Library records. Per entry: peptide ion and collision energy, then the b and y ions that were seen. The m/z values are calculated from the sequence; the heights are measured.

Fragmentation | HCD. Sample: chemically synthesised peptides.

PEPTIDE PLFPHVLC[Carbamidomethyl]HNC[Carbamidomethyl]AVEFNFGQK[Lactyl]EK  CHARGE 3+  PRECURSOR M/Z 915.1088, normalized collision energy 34
147.11 7 y1
211.14 100 b2
276.16 5 y2
358.21 18 b3
455.27 3 b4
476.27 26 y3
592.32 6 b5
604.33 6 y4
661.35 26 y5
691.39 4 b6
804.48 4 b7
808.42 22 y6
922.46 20 y7
1069.53 24 y8
1134.53 3 b19^2+
1198.57 31 y9
1297.64 17 y10
1368.68 8 y11

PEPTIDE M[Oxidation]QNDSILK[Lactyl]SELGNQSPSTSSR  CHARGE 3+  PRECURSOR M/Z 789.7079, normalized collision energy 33
175.12 20 y1
262.15 9 y2
276.10 14 b2
317.66 9 y6^2+
349.18 11 y3
390.14 9 b3
450.23 6 y4
505.17 14 b4
509.75 11 b8^2+
537.26 10 y5
553.26 4 b9^2+
592.20 9 b5
634.32 81 y6
705.29 20 b6
721.35 73 y7
818.37 26 b7
849.41 19 y8
963.45 22 y9
1018.49 7 b8
1020.47 100 y10
1133.55 30 y11
1234.56 4 b10
1262.60 8 y12
1349.63 18 y13

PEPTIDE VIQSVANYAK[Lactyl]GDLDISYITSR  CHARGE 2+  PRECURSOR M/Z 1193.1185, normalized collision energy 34
175.12 52 y1
213.16 21 b2
262.15 20 y2
341.22 23 b3
363.20 29 y3
428.25 24 b4
476.28 27 y4
639.35 17 y5
726.38 35 y6
839.46 69 y7
954.49 23 y8
1067.57 46 y9
1239.62 100 y11
1439.74 37 y12
1510.77 65 y13
1673.84 22 y14
1787.88 27 y15
1858.92 28 y16

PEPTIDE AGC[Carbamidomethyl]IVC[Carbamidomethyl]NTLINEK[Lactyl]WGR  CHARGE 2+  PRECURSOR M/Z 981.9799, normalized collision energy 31
129.07 13 b2
175.12 51 y1
232.14 47 y2
418.22 65 y3
618.34 24 y4
747.38 21 y5
775.32 7 b7
861.42 100 y6
876.37 9 b8
894.92 11 b15^2+
946.46 5 y15^2+
974.51 60 y7
989.45 23 b9
1087.59 57 y8
1188.64 49 y9
1216.58 1 b11
1302.68 69 y10
1788.84 6 b15

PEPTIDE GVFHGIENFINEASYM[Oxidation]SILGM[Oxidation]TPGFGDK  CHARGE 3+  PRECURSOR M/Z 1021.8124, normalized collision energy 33
147.11 8 y1
157.10 2 b2
262.14 5 y2
319.16 17 y3
441.22 6 b4
466.23 12 y4
498.25 7 b5
501.25 3 b9^2+
523.25 8 y5
611.33 11 b6
620.30 100 y6
679.33 13 b12^2+
714.85 3 b13^2+
721.35 22 y7
740.37 11 b7
854.42 18 b8
868.39 5 y8
925.41 43 y9
1001.48 33 b9
1038.49 34 y10
1098.53 3 b20^2+
1114.57 31 b10
1151.58 8 y11
1228.61 13 b11
1238.61 12 y12
1357.65 14 b12
1385.64 4 y13
1428.69 11 b13
1515.72 10 b14

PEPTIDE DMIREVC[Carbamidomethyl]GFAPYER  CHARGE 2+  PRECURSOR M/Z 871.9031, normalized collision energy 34
175.12 62 y1
247.07 13 b2
304.16 5 y2
360.16 5 b3
516.26 6 b4
564.28 16 y4
635.31 10 y5
645.30 5 b5
692.33 4 y11^2+
744.37 8 b6
748.87 4 y12^2+
782.38 6 y6
814.39 100 y13^2+
839.40 15 y7
961.42 9 b8
999.44 23 y8
1098.50 22 y9
1108.49 11 b9
1179.53 36 b10
1227.55 19 y10
1439.64 3 b12
1568.69 17 b13

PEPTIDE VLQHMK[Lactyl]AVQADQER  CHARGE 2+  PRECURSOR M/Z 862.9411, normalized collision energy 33
175.12 21 y1
213.16 16 b2
341.22 13 b3
432.22 53 y3
478.28 26 b4
547.25 8 y4
609.32 17 b5
618.28 20 y5
624.31 4 y10^2+
692.84 54 y11^2+
746.34 34 y6
756.86 6 y12^2+
809.43 17 b6
813.41 13 y13^2+
845.41 36 y7
880.47 19 b7
916.45 69 y8
979.54 7 b8
1116.56 100 y9
1247.60 96 y10
1384.66 49 y11
1512.72 5 y12

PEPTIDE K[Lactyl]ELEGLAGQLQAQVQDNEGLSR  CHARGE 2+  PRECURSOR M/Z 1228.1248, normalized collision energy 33
175.12 42 y1
262.15 16 y2
330.17 82 b2
432.26 25 y4
443.25 56 b3
561.30 14 y5
572.29 12 b4
675.34 72 y6
742.40 15 b6
790.37 29 y7
813.44 13 b7
870.46 13 b8
918.43 62 y8
1017.50 57 y9
1145.55 53 y10
1216.59 100 y11
1344.65 45 y12
1457.73 54 y13
1585.79 16 y14
1642.81 79 y15
1713.85 56 y16